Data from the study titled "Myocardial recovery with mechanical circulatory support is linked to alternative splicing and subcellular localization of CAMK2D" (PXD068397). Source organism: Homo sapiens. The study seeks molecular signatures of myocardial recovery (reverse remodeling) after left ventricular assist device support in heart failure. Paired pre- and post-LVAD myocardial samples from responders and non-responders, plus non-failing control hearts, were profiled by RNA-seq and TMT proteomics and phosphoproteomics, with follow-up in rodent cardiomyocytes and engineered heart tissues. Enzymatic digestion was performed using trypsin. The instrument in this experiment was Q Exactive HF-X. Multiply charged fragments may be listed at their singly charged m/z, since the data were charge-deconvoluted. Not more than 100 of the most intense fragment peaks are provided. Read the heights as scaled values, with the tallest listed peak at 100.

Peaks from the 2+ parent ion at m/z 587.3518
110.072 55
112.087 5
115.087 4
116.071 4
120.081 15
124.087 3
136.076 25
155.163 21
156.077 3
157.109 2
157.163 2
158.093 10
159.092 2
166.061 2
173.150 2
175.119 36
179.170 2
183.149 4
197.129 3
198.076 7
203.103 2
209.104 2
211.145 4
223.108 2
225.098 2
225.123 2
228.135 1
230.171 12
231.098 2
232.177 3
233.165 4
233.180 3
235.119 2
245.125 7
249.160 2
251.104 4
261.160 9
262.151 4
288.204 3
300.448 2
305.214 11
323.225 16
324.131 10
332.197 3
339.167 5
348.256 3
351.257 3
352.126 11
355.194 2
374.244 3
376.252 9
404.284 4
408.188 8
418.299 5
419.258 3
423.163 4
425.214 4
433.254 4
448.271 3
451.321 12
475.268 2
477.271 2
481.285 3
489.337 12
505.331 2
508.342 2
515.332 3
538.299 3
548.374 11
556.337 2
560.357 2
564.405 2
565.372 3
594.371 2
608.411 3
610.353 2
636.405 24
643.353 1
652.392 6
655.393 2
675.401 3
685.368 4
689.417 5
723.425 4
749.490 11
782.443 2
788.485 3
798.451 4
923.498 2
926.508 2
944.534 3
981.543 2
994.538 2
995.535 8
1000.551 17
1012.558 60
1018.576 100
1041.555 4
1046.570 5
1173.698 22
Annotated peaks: 175.119 is y1 +R, 262.151 is y2 +S, 425.214 is y3 +Y, 538.299 is y4 +L, 685.368 is y5 +F, 798.451 is y6 +L, 376.252 is b1 +(+304.21)-A, 489.337 is b2 +L, 636.405 is b3 +F, 749.490 is b4 +L, 157.109 is y1-H2O, 158.093 is y1-NH3, 245.125 is y2-NH3, 408.188 is y3-NH3, 348.256 is a1, 608.411 is a3, 1173.698 is parent, 374.244 is int(LFL), 112.087 is imm R-NH3, 120.081 is imm F, 136.076 is imm Y, 305.214 is tag ion
Suggested sequence: (+304.21)-ALFLYSR (99%)
Modifications: a TMTpro tag on the N-terminus
Elemental formula: C50[13C]7H89N11[15N]2O13
Intensity explained: 30%
Bonds covered: 6 of 6
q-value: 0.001
Taxon: Homo sapiens
Precursor neutral mass: 1172.689 Da
Residues the ladder does not order: none